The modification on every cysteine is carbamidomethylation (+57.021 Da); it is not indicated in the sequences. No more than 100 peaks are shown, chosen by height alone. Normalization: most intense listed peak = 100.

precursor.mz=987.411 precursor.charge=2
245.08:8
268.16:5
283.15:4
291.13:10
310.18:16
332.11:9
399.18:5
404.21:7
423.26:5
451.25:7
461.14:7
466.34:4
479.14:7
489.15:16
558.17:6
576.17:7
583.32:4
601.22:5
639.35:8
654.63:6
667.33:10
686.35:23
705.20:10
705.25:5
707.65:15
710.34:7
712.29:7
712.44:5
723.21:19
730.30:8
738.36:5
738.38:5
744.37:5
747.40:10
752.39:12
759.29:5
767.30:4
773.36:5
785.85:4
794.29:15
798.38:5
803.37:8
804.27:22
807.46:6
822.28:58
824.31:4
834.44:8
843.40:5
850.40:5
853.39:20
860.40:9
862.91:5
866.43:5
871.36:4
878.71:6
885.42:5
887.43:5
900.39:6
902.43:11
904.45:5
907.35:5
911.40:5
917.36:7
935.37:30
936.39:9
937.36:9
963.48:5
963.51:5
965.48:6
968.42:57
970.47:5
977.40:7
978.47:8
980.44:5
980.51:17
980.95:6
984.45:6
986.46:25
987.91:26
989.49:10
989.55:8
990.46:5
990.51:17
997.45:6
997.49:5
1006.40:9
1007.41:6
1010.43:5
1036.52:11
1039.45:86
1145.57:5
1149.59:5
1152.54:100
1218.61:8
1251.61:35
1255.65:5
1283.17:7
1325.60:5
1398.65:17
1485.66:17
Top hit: DEDESM[Oxidation]VLADDAEDLYK
Certainty: firm
Modifications: oxidation on M6
Elemental formula: C81H124N18O37S
Monoisotopic mass: 1972.8095 Da
Matched intensity: 52%
Precursor neutral mass: 1972.807 Da
Residues whose order the peaks leave open: D1-E2, D3-E4, D11-A12, E13-D14, Y16-K17
Annotation: 245.08 [b2], 310.18 [y2], 332.11 [a3], 423.26 [y3], 479.14 [int(DESM[Oxidation])], 489.15 [b4], 558.17 [b5-H2O], 576.17 [b5], 667.33 [y5], 705.20 [b6-H2O], 723.21 [b6], 794.29 [a7], 804.27 [b7-H2O], 822.28 [b7], 853.39 [y7], 871.36 [b8-CH4SO], 917.36 [b8-H2O], 935.37 [b8], 968.42 [y8], 1006.40 [b9], 1007.41 [b9 M+1], 1039.45 [y9], 1152.54 [y10], 1251.61 [y11], 1398.65 [y12], 1485.66 [y13]

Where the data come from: Sample: Arabidopsis thaliana. The sample: extract: IgG bead affinity purification, in-gel tryptic digest. Cleavage enzyme: trypsin. Instrument: maXis.